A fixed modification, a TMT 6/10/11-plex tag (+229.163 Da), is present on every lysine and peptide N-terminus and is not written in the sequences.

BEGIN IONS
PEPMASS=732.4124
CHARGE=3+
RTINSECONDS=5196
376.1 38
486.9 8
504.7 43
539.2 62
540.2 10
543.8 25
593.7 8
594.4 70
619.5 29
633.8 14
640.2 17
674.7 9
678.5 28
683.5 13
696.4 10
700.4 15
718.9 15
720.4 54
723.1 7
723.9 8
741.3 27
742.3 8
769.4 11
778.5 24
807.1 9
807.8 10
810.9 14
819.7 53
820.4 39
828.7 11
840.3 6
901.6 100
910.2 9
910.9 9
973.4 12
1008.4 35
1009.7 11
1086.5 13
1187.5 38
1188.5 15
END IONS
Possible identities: {"EVIDASELTPAVTTYK": "99%"}
Calculated mass: 2194.2139 Da
Precursor error: +0.7 ppm
Explained intensity: 73%
Cleavages seen: 8 of 15
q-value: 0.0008
Protein match: Immunoglobulin G-binding protein G (spg, P06654)
Protein positions: 285-300
Protein's organism: Streptococcus sp.
Measured neutral mass: 2194.215 Da
Specificity: one end was not made by the enzyme
Ions assigned: 376.1 (y1) | 539.2 (y2) | 640.2 (y3) | 741.3 (y4) | 840.3 (y5) | 1008.4 (y7) | 504.7 (y7 2+) | 973.4 (b7) | 1086.5 (b8) | 543.8 (b8 2+) | 1187.5 (b9) | 594.4 (b9 2+) | 678.5 (b11 2+) | 778.5 (b13 2+) | 828.7 (b14 2+) | 633.8 (b10-H2O 2+) | 718.9 (b12-H2O 2+) | 769.4 (b13-H2O 2+) | 819.7 (b14-H2O 2+) | 901.6 (b15-H2O 2+) | 910.9 (b15 2+ or y15-NH3 2+) | 540.2 (y2 iso1) | 742.3 (y4 iso1) | 1188.5 (b9 iso1)

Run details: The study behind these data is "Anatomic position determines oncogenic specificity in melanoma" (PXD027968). The sample comes from Homo sapiens. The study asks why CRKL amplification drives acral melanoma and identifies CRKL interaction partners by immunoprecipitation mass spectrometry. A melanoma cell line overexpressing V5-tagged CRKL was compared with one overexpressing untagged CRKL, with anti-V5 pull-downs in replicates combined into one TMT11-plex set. Sample conditions: strain: WM3918; material: melanoma cells; genotype: CRKL overexpression; extract: anti-V5 immunoprecipitation; multiplexed groups: V5-tagged CRKL bait (6 replicates) and untagged CRKL control (5 replicates). The sample was digested using trypsin. The instrument was Orbitrap Fusion Lumos, and the fragmentation method was CID. The fragment scans are low resolution (about ±0.5 m/z).